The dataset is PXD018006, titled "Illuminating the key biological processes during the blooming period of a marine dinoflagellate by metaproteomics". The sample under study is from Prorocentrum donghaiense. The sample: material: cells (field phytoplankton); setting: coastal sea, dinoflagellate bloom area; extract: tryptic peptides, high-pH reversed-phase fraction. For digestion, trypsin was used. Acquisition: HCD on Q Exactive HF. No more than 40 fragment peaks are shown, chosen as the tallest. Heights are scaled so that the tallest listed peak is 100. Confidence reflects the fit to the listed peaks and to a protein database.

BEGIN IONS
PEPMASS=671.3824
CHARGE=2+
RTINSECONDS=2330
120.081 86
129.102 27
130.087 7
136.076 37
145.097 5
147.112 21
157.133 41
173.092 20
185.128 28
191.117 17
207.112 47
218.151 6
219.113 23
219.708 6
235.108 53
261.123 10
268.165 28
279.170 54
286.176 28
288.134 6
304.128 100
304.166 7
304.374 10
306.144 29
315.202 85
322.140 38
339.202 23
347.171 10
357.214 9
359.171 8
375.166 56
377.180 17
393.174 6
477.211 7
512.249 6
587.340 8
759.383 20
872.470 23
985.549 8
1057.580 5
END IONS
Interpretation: ALTALLEESVPAK
How sure: 99%
Calculated mass: 1340.7551 Da
Precursor mass error: -3.6 ppm
Explained intensity: 35%
Bond coverage: 8 of 12
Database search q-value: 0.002
Source protein: RNA helicase (PCOR1329_LOCUS73970, A0ABN9X6U5)
Observed mass: 1340.750 Da
Residues whose order the peaks leave open: A1-L2, E7-V10
Ion assignments: 129.102 = y1-H2O, 130.087 = y1-NH3, 147.112 = y1, 157.133 = a2, 185.128 = b2, 218.151 = y2, 268.165 = b3-H2O, 286.176 = b3, 315.202 = y3, 339.202 = b4-H2O, 357.214 = b4, 759.383 = y7, 872.470 = y8, 985.549 = y9